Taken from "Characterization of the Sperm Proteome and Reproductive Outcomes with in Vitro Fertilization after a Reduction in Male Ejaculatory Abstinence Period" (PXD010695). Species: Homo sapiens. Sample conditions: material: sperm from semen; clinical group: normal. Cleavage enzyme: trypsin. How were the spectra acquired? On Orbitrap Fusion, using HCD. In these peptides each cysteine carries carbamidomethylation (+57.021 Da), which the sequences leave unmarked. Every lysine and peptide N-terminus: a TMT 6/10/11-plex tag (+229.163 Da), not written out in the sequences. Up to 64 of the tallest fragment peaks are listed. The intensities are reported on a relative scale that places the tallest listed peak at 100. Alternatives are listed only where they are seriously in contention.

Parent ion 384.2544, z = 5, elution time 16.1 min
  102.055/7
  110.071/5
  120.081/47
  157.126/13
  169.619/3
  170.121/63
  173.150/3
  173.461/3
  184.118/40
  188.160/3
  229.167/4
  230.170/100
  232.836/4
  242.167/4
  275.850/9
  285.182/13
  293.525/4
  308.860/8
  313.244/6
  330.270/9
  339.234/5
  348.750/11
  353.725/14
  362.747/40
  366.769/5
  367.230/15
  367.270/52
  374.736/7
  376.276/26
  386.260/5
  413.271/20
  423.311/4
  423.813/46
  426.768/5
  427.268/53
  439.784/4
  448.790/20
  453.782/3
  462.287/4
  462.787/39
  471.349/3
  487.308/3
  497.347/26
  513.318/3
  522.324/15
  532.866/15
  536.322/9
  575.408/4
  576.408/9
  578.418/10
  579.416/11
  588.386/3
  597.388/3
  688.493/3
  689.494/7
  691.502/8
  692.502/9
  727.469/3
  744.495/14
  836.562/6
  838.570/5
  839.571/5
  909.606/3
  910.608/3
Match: HKEAFLKK
P(correct): 99%
Mods: only the fixed ones | Formula: C79[13C]16H157N17[15N]4O19 | Calculated mass: 1916.2383 Da | Mass error: -1.4 ppm | Matched intensity: 62% | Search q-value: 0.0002 | Protein: Dihydrolipoyllysine-residue succinyltransferase component of 2-oxoglutarate dehydrogenase complex, mitochondrial (DLST, P36957) | Stretches of unproven order: none
Interpreted peaks:
  102.055/7 = Imm-E
  110.071/5 = Imm-H
  120.081/47 = Imm-F
  157.126/13 = ?
  169.619/3 = ?
  170.121/63 = ?
  173.150/3 = ?
  173.461/3 = ?
  184.118/40 = b1²⁺
  188.160/3 = ?
  229.167/4 = ?
  230.170/100 = cleaved tag
  232.836/4 = ?
  242.167/4 = b2³⁺
  275.850/9 = ?
  285.182/13 = b3³⁺
  293.525/4 = ?
  308.860/8 = b4³⁺
  313.244/6 = ?
  330.270/9 = ?
  339.234/5 = a1
  348.750/11 = ?
  353.725/14 = ?
  362.747/40 = b2²⁺
  366.769/5 = ?
  367.230/15 = b1
  367.270/52 = y2²⁺
  374.736/7 = ?
  376.276/26 = y1
  386.260/5 = ?
  413.271/20 = ?
  423.311/4 = ?
  423.813/46 = y3²⁺
  426.768/5 = ?
  427.268/53 = b3²⁺
  439.784/4 = ?
  448.790/20 = ?
  453.782/3 = b4-H2O²⁺
  462.287/4 = ?
  462.787/39 = b4²⁺
  471.349/3 = int(LK)
  487.308/3 = int(KE)
  497.347/26 = y4²⁺
  513.318/3 = ?
  522.324/15 = ?
  532.866/15 = y5²⁺
  536.322/9 = b5²⁺
  575.408/4 = ?
  576.408/9 = ?
  578.418/10 = ?
  579.416/11 = ?
  588.386/3 = y6-H2O²⁺
  597.388/3 = y6²⁺
  688.493/3 = ?
  689.494/7 = ?
  691.502/8 = ?
  692.502/9 = ?
  727.469/3 = ?
  744.495/14 = ?
  836.562/6 = ?
  838.570/5 = ?
  839.571/5 = ?
  909.606/3 = ?
  910.608/3 = ?